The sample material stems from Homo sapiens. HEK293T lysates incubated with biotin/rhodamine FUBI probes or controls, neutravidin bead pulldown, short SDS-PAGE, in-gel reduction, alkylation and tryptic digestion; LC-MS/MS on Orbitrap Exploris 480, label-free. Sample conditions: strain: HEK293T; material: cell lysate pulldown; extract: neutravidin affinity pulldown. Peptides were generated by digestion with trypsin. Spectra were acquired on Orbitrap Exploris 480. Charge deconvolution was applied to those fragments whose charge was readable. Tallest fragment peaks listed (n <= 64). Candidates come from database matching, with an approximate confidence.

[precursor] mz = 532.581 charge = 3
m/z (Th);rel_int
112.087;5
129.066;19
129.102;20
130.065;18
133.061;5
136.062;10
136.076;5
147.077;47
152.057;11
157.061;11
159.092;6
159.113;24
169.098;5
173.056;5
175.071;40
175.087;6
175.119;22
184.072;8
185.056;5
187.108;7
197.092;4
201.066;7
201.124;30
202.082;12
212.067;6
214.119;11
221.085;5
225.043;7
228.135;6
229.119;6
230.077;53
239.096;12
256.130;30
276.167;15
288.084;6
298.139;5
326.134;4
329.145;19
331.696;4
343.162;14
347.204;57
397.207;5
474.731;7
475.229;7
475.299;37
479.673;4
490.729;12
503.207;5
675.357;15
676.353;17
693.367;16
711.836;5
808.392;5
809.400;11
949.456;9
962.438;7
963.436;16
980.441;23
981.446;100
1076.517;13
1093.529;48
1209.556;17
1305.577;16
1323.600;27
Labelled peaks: 112.087 (Imm-R-NH3), 147.077 (a2), 157.061 (b2-H2O), 159.092 (Imm-W), 159.113 (int SV-CO), 169.098 (int SV-H2O), 173.056 (int GD), 175.071 (b2), 175.119 (y1), 187.108 (int SV), 201.124 (int DI-CO), 202.082 (int ND-CO), 214.119 (int VN), 229.119 (int DI), 230.077 (int ND), 256.130 (b3-H2O), 276.167 (y2), 288.084 (int GDD), 329.145 (int VND), 343.162 (int NDI), 347.204 (y3), 475.299 (y4), 490.729 (y8²⁺), 503.207 (b5), 675.357 (y5-H2O), 693.367 (y5), 808.392 (y6), 962.438 (y8-H2O), 980.441 (y8), 1093.529 (y9), 1305.577 (y11-NH3)
Likeliest peptide: SSVNDIGDDW(diox)KATR 90%
Modified residues: dioxidation on W10
Chemical formula: C65H102N20O27
Calculated mass: 1594.7223 Da
Matched intensity: 60%
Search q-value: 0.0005
From protein: Avidin (AVD, P02701)
Species: Gallus gallus